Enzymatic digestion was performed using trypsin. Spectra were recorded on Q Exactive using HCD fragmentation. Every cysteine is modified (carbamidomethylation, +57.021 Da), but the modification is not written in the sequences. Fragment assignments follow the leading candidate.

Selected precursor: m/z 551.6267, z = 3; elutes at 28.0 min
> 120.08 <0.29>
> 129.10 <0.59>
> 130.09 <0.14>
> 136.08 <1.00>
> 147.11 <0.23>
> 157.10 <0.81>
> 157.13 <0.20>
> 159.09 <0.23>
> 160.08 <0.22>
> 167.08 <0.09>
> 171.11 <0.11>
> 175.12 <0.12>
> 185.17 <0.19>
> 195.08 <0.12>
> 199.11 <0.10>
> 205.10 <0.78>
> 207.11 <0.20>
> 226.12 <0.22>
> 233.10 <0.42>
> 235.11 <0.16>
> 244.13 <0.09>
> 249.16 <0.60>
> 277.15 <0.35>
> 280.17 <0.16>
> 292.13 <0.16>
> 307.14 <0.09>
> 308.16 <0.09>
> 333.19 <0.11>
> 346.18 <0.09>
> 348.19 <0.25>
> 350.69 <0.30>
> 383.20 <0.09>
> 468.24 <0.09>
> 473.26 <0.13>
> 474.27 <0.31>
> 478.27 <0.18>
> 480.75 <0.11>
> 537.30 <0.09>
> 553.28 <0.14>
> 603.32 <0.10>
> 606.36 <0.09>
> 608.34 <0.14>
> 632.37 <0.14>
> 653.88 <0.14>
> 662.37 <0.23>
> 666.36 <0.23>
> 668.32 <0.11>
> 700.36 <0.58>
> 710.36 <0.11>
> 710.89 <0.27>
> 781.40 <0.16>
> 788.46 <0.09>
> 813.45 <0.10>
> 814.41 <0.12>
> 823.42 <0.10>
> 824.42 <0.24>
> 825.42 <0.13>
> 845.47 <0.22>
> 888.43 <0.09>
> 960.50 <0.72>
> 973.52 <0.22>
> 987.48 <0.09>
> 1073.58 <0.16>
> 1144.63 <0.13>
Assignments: y1 +R (175.12), y4 +AVE (474.27), y5 +E (603.32), y6 +P (700.36), y6++ (350.69), y7 +L (813.45), y12++ (662.37), y13++ +P (710.89), b2 +MT (233.10), a2 (205.10), int PGLD (383.20), int PPGLDK (608.34)
Shortlist:
- MTPPGLDKLPEAVER | very high
PTMs: none; Theoretical neutral mass: 1651.8603 Da; Mass error: -1.3 ppm; Explained intensity: 24%; Cleavages seen: 7 of 14; Precursor neutral mass: 1651.858 Da